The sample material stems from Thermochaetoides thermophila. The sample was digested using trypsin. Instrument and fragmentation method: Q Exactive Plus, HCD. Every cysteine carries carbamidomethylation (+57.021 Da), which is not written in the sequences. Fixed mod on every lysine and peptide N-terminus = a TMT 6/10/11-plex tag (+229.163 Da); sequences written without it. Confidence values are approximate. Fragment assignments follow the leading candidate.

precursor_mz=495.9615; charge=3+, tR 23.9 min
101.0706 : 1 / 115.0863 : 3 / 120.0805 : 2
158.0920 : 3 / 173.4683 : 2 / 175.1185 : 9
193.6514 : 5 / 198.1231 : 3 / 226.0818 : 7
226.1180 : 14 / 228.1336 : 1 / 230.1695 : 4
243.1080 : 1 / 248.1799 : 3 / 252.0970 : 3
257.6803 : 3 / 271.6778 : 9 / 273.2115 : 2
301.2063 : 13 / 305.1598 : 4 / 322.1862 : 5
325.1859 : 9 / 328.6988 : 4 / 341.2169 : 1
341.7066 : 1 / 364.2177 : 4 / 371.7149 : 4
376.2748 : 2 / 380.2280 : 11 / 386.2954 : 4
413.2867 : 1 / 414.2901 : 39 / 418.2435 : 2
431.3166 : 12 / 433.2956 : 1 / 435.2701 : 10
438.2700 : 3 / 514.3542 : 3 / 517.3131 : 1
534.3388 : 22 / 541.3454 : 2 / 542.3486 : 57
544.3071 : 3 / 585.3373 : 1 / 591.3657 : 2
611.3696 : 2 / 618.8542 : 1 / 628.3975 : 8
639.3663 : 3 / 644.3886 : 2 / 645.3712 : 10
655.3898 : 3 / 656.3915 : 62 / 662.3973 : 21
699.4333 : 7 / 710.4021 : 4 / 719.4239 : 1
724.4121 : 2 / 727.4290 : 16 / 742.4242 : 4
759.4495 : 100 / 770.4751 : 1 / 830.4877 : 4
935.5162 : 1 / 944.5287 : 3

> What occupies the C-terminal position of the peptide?
The residue is arginine (R).

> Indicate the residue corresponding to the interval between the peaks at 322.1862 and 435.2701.
gap=113.0839; residue=leucine or isoleucine (L/I); residue mass=113.0841

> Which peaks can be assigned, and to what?
| m/z | ion |
|---|---|
| 175.1185 | y1 |
| 322.1862 | y2 |
| 435.2701 | y3 |
| 534.3388 | y4 |
| 662.3973 | y5 |
| 759.4495 | y6 |
| 380.2280 | y6^2+ |
| 830.4877 | y7 |
| 944.5287 | y8 |
| 301.2063 | b1 |
| 414.2901 | b2 |
| 542.3486 | b3 |
| 656.3915 | b4 |
| 727.4290 | b5 |
| 158.0920 | y1-NH3 |
| 305.1598 | y2-NH3 |
| 418.2435 | y3-NH3 |
| 517.3131 | y4-NH3 |
| 645.3712 | y5-NH3 |
| 742.4242 | y6-NH3 |
| 371.7149 | y6-NH3^2+ |
| 639.3663 | b4-NH3 |
| 710.4021 | b5-NH3 |
| 935.5162 | b7-NH3 |
| 273.2115 | a1 |
| 386.2954 | a2 |
| 514.3542 | a3 |
| 628.3975 | a4 |
| 699.4333 | a5 |
| 198.1231 | internal PQ-CO |
| 226.1180 | internal PQ |
| 228.1336 | internal QV |
| 243.1080 | internal QN |
| 325.1859 | internal PQV |
| 341.2169 | internal QVL |
| 438.2700 | internal PQVL |
| 585.3373 | internal PQVLF |
| 101.0706 | Imm-Q |
| 120.0805 | Imm-F |
| 230.1695 | cleaved tag |

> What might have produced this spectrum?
{"AIQNAPQVLFR": 0.99}

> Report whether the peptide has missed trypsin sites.
Missed sites: 0.

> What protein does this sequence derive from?
Arp2/3 complex 34 kDa subunit (CTHT_0003440, G0RZM0, Chaetomium thermophilum), residues 207 to 217.